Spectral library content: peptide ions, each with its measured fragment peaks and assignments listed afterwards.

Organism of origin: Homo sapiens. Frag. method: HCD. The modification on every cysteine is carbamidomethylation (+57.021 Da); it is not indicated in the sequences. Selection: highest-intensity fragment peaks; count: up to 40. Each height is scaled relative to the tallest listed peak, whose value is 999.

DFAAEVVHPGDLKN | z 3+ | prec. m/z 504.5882
m/z 235.108 (I=999) <a2>
m/z 129.102 (I=270)
m/z 263.103 (I=252) <b2>
m/z 120.081 (I=243) <imm. F>
m/z 643.341 (I=194) <y6>
m/z 175.087 (I=136)
m/z 511.288 (I=131) <int PGDLK>
m/z 217.097 (I=97)
m/z 607.320 (I=86)
m/z 272.124 (I=85) <int AAE>
m/z 383.193 (I=84) <int PGDL>
m/z 143.082 (I=75) <int AA>
m/z 242.186 (I=73) <int LK>
m/z 201.087 (I=73) <int AE>
m/z 270.108 (I=69) <int PGD>
m/z 334.140 (I=67) <b3>
m/z 110.072 (I=67) <imm. H>
m/z 371.192 (I=62) <int AAEV>
m/z 355.198 (I=60)
m/z 136.076 (I=60)
m/z 374.246 (I=59)
m/z 608.312 (I=58)
m/z 300.155 (I=55) <int AEV>
m/z 172.076 (I=55)
m/z 876.419 (I=54)
m/z 780.399 (I=53) <y7>
m/z 536.286 (I=49)
m/z 133.061 (I=47) <y1>
m/z 115.087 (I=44) <int AA-28>
m/z 261.156 (I=44) <y2>
m/z 190.086 (I=42)
m/z 245.092 (I=40) <b2-18>
m/z 805.385 (I=38)
m/z 675.382 (I=37)
m/z 879.465 (I=37) <y8>
m/z 407.167 (I=37) <int HPGD>
m/z 237.134 (I=36) <int VH>
m/z 130.065 (I=35)
m/z 603.281 (I=33)
m/z 626.317 (I=32) <y6-17>
Estimated confidence: very strong